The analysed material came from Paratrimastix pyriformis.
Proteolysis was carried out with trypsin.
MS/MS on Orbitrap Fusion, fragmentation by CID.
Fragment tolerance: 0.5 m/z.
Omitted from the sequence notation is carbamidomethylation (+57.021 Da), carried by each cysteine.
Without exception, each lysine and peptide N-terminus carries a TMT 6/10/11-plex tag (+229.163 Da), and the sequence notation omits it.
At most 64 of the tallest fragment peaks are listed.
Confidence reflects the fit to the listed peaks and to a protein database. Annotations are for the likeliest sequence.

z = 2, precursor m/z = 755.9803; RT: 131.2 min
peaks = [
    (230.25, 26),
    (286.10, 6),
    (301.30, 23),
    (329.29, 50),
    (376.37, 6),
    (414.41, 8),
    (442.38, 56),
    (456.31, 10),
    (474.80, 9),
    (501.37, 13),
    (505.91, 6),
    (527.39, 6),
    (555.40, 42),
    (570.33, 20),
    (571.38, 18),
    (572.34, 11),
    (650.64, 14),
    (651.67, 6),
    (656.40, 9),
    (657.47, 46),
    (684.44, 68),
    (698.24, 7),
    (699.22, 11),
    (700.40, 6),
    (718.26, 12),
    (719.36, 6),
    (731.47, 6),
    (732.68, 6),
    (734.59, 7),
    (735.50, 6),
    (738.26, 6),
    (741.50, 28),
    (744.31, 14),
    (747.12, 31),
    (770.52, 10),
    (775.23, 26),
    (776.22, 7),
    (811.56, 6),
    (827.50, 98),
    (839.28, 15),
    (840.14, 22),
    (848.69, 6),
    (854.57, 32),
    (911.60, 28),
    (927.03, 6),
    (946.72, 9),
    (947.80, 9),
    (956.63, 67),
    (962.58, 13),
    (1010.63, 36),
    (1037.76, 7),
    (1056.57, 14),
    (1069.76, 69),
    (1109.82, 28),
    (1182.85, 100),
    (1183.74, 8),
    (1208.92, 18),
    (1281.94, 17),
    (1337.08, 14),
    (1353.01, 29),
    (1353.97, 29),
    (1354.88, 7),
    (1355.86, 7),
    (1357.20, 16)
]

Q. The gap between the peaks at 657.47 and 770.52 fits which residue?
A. For a gap of 113.05, the match is leucine or isoleucine (L/I), with residue mass 113.08.

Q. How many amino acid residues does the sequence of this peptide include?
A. Length: 12 residues.

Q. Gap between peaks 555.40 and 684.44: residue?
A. The interval measures 129.04 and matches glutamate (E), residue mass 129.04.

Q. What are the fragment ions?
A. {"y11": 1182.85, "y8": 827.50, "y10": 1069.76, "b4": 684.44, "y9": 956.63, "b2": 442.38, "b1": 329.29, "y6": 657.47, "b3": 555.40, "b8": 1010.63, "b6": 854.57, "precursor-H2O^2": 747.12, "b9": 1109.82, "b5": 741.50, "b7": 911.60, "a1": 301.30, "b10": 1208.92, "b11": 1337.08, "y4": 501.37, "y7": 770.52, "a4": 656.40, "y11 isotope": 1183.74, "y2-NH3": 286.10, "a3": 527.39}

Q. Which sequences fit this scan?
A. VLLEGIGVVVQR
Probability correct: 99%
Not ruled out: none

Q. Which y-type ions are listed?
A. y4, y6, y7, y8, y9, y10 and y11.

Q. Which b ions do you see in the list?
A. b1, b2, b3, b4, b5, b6, b7, b8, b9, b10 and b11.